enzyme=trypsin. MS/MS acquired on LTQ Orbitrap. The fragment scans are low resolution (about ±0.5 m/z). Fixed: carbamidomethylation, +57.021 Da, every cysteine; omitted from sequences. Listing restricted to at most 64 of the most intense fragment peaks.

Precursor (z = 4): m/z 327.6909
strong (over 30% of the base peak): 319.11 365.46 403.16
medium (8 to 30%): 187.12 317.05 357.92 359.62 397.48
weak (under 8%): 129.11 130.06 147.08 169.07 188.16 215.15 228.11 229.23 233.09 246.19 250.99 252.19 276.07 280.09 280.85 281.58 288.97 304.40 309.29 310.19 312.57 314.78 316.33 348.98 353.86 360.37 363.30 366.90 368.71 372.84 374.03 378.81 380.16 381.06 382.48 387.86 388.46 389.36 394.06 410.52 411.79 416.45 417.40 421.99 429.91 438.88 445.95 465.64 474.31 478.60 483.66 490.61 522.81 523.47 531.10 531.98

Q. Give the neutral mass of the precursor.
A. 1306.734 Da. Working: subtract the proton mass 1.00728 from the m/z, then multiply by 4.

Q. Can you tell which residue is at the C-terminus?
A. Lysine (K).

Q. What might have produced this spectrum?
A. {"TINHKPKGDAVK": 0.99}

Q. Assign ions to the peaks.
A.
* 147.08 = y1
* 187.12 = a2
* 215.15 = b2
* 246.19 = y2
* 317.05 = y3
* 357.92 = y7^2
* 359.62 = y10-H2O^3 or y10-NH3^3
* 365.46 = y10^3
* 403.16 = y11^3

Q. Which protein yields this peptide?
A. Cullin-associated NEDD8-dissociated protein 1 (Os02g0167700, B9F386), residues 1152 to 1163.

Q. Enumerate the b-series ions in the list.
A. b2.

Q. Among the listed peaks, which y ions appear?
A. y1, y2, y3, y7, y10 and y11.

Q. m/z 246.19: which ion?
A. Assignment for m/z 246.19: y2, i.e. the last 2 residues (VK), charge 1+.